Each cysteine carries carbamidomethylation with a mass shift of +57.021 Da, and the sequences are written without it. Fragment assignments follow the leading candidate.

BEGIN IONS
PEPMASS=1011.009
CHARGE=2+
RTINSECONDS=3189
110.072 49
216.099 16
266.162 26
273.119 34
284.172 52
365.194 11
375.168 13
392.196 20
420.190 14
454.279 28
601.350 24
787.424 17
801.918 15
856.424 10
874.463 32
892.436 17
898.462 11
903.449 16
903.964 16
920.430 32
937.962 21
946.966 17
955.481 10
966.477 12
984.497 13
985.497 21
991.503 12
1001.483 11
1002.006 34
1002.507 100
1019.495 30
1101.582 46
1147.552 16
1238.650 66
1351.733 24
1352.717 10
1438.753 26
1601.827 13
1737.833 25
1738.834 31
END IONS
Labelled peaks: 1002.507 y8; 1238.650 y10; 284.172 y2; 110.072 immonium H; 1101.582 y9; 273.119 b3; 1002.006 parent-H2O++; 874.463 y7; 920.430 b8; 1738.834 b15 M+1; 1019.495 b9; 454.279 y4; 266.162 y2-H2O; 1438.753 y12; 1737.833 b15; 601.350 y5; 1351.733 y11; 937.962 b16++; 985.497 y8-NH3; 392.196 a4; 892.436 a8; 787.424 y6; 216.099 b2; 903.449 y15++; 1147.552 b10; 420.190 b4; 984.497 y8-H2O; 1601.827 y13; 991.503 a9; 1001.483 b9-H2O; 365.194 HVQ internal
First choice: TNGFYSLHVQSWFGLHK
Assignment confidence: 99%
Not ruled out: none close
Theoretical neutral mass: 2019.9955 Da; Explained intensity: 89%; Protein match: Vitrin (VIT, Q6UXI7); Position in protein: 453-469

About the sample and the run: Taxon: Homo sapiens. Digest: trypsin. Precursors were fragmented using HCD.